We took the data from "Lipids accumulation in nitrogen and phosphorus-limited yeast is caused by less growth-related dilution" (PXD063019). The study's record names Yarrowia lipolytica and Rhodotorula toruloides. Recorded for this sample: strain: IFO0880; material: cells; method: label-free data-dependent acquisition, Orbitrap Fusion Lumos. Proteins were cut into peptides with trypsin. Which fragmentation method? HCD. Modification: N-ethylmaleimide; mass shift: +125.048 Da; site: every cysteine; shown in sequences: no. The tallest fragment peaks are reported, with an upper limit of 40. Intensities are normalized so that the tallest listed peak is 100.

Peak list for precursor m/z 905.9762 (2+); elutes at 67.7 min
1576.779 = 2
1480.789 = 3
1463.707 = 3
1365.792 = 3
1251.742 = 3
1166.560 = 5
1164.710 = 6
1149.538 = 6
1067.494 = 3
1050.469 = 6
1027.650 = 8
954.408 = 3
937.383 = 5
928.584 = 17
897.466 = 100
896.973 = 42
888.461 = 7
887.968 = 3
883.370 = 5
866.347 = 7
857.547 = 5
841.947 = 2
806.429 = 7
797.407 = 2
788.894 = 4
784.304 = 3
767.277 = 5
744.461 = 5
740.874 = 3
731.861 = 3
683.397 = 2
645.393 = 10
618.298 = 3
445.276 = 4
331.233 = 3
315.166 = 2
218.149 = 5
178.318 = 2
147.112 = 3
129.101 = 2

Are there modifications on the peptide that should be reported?
No.

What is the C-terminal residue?
Lysine, written K.

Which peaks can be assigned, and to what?
147.112 = y1 +K | 218.149 = y2 +A | 331.233 = y3 +L | 445.276 = y4 +N | 645.393 = y6 +SL | 744.461 = y7 +V | 857.547 = y8 +L | 928.584 = y9 +A | 1027.650 = y10 +V | 1164.710 = y11 +H | 1251.742 = y12 +S | 1365.792 = y13 +N | 683.397 = y13 2+ | 806.429 = y15 2+ +MD | 841.947 = y16 2+ +A | 784.304 = b7 | 883.370 = b8 +V | 954.408 = b9 +A | 1067.494 = b10 +L | 1166.560 = b11 +V | 797.407 = b15 2+ | 129.101 = y1-H2O | 767.277 = b7-NH3 | 866.347 = b8-NH3 | 937.383 = b9-NH3 | 1050.469 = b10-NH3 | 1149.538 = b11-NH3 | 618.298 = b12-H2O 2+ | 1463.707 = b14-NH3 | 731.861 = b14-H2O 2+ | 1576.779 = b15-NH3 | 788.894 = b15-NH3 2+ | 896.973 = prec-H2O 2+ | 897.466 = prec-NH3 2+ | 315.166 = internal SLN

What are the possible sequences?
#1 QAMDNSHVALVSLNLAK - 99%

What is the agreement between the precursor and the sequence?
Since the calculated m/z is 905.9776, the error works out to -1.6 ppm.

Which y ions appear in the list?
y1, y2, y3, y4, y6, y7, y8, y9, y10, y11, y12, y13, y15 and y16.

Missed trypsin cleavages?
Missed cleavages: none.